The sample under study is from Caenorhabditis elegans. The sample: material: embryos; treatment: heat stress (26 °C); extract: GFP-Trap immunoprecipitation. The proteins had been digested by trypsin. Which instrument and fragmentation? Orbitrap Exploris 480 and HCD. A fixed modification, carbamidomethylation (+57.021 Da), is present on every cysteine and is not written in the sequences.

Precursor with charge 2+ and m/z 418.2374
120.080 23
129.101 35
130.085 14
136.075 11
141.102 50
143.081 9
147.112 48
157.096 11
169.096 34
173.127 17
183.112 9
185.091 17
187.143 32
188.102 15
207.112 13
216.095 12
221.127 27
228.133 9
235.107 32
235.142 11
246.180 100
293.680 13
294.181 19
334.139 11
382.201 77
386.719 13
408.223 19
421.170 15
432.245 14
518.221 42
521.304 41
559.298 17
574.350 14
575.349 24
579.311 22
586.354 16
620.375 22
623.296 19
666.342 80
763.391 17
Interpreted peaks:
147.11 y1 +K
294.18 y2 +F
408.22 y3 +N
521.30 y4 +I
620.38 y5 +V
216.10 b2 +NT
129.10 y1-H2O
130.09 y1-NH3
188.10 a2
120.08 imm(F)
Suggested sequence: NTVINFK [firm, 98%]
Modified residues: none; Formula: C38H62N10O11; Mass error: +0.4 ppm; Bonds covered: 5 of 6; Protein: Heat shock protein 110 (hsp-110, Q05036); Protein positions: 62-68; Protein's organism: Caenorhabditis elegans; Stretches of unproven order: N1-T2